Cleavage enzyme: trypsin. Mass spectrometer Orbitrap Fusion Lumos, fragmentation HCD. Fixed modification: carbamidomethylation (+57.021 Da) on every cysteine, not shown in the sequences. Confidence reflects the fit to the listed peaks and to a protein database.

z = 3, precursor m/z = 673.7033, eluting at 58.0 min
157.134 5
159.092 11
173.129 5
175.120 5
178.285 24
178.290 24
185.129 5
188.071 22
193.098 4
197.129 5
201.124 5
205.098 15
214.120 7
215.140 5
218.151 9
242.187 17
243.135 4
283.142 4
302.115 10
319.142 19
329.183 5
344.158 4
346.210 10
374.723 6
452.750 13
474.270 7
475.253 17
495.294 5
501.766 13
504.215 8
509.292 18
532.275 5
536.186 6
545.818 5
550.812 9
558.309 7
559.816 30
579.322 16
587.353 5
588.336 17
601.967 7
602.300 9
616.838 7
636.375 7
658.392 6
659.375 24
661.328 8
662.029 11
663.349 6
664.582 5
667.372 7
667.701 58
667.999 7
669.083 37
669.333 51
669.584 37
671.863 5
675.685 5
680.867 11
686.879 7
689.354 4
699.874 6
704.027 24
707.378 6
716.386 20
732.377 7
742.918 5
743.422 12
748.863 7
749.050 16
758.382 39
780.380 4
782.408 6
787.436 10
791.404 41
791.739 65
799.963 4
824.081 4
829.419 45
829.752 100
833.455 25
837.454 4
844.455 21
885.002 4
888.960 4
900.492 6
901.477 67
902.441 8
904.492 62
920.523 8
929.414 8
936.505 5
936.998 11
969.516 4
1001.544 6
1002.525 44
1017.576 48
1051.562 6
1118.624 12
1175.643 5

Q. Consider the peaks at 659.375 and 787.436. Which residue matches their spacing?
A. With a residue mass of 128.059, glutamine (Q) matches the gap of 128.061.

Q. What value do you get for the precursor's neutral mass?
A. First m/z − 1.00728, then × 3: 2018.088 Da.

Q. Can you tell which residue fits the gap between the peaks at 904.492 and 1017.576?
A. Delta = 113.084; match: leucine or isoleucine (L/I) (residue mass 113.084).

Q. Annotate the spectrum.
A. int. AL-CO = 157.134 | int. AL = 185.129 | int. LT-H2O = 197.129 | y2-NH3 = 201.124 | int. LT = 215.140 | y2 = 218.151 | int. LQ(deam) = 243.135 | y3-NH3 = 329.183 | int. TGGQ = 344.158 | y3 = 346.210 | b9 2+ = 452.750 | y4 = 475.253 | y10 2+ = 501.766 | b10 2+ = 509.292 | b11-H2O 2+ = 550.812 | y11 2+ = 558.309 | b11 2+ = 559.816 | b12-H2O 2+ = 579.322 | y5 = 588.336 | b13 2+ = 616.838 | y6 = 659.375 | b6 = 663.349 | precursor-H2O 3+ = 667.701 | b14-H2O 2+ = 671.863 | b14 2+ = 680.867 | b15-H2O 2+ = 707.378 | b15 2+ = 716.386 | y7 = 787.436 | b8 = 833.455 | b17 2+ = 837.454 | y8 = 844.455 | y9 = 901.477 | b9 = 904.492 | b19 2+ = 936.998 | y10 = 1002.525 | b10 = 1017.576 | b11 = 1118.624 | b12 = 1175.643

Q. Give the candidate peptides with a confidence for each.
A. KGYINSLGALTGGQALQ(deam)QAK
Certainty: probable